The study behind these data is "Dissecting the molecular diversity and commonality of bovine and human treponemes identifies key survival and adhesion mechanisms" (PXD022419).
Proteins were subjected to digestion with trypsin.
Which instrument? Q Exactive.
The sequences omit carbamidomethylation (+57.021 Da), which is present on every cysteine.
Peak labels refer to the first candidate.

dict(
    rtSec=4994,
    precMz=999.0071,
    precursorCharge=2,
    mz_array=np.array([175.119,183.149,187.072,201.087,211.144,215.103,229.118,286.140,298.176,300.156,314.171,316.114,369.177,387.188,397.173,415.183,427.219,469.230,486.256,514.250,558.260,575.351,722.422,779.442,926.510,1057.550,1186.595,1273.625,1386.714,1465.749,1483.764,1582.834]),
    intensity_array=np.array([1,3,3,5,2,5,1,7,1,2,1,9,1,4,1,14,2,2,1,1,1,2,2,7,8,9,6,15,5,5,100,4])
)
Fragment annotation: [(175.119, "y1"), (575.351, "y5"), (722.422, "y6"), (779.442, "y7"), (926.510, "y8"), (1057.550, "y9"), (1186.595, "y10"), (1273.625, "y11"), (1386.714, "y12"), (1483.764, "y13"), (1582.834, "y14"), (215.103, "b2"), (286.140, "b3"), (415.183, "b4"), (514.250, "b5"), (1465.749, "y13-H2O"), (397.173, "b4-H2O"), (387.188, "a4"), (486.256, "a5"), (183.149, "int PL-CO"), (187.072, "int DA"), (201.087, "int AE"), (211.144, "int PL"), (229.118, "int EV"), (298.176, "int PLS"), (300.156, "int AEV"), (316.114, "int DAE"), (427.219, "int PLSE"), (558.260, "int PLSEM")]
Putative IDs:
#1 VDAEVPLSEMFGFSTVLR (0.99)
Calculated monoisotopic mass: 1995.9976 Da | Explained intensity: 98% | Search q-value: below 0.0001 | Protein: Elongation factor G (fusA, A0A0B7GY56)